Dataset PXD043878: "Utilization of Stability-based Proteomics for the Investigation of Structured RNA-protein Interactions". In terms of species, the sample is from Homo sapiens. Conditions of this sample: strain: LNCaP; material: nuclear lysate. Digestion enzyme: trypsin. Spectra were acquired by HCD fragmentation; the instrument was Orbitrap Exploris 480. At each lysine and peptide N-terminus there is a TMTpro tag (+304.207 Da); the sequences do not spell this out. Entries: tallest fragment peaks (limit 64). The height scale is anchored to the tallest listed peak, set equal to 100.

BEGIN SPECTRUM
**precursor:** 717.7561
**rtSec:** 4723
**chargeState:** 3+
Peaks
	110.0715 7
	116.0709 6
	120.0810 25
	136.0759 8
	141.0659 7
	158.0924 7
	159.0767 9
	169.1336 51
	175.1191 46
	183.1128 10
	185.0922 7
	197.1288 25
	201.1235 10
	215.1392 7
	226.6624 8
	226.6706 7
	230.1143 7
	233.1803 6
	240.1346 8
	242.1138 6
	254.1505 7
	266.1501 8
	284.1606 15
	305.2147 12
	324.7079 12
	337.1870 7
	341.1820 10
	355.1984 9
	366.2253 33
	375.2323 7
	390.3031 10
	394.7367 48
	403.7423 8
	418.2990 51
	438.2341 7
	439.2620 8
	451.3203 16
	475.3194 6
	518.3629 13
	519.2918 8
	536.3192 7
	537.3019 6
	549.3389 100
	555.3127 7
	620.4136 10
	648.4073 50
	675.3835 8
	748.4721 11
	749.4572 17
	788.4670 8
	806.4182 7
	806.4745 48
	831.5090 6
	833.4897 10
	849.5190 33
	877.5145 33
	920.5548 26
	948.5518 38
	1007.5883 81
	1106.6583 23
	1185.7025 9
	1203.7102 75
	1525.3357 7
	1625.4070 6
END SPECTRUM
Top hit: LMVTGAAPVSATVLTFLR (99%)
PTMs: only the fixed ones; Error: +0.3 ppm; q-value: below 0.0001; Neutral mass: 2150.246 Da; Residues the ladder does not order: V13-L14, T15-L17
Fragment matches:
175.1191	y1
536.3192	y4
748.4721	y6
849.5190	y7
920.5548	y8
1007.5883	y9
1106.6583	y10
1203.7102	y11
418.2990	b1
549.3389	b2
648.4073	b3
749.4572	b4
806.4745	b5
877.5145	b6
948.5518	b7
158.0924	y1-17
519.2918	y4-17
366.2253	y6-17^2
831.5090	y7-18
1185.7025	y11-18
788.4670	b5-18
390.3031	a1
620.4136	a3
141.0659	internal TG-18
159.0767	internal TG
169.1336	internal PV-28
183.1128	internal VT-18
197.1288	internal PV
201.1235	internal VT
215.1392	internal LT
230.1143	internal TGA
240.1346	internal AAP
266.1501	internal PVS-18
284.1606	internal PVS
355.1984	internal APVS
555.3127	internal PVSATV
120.0810	Imm-F
305.2147	whole tag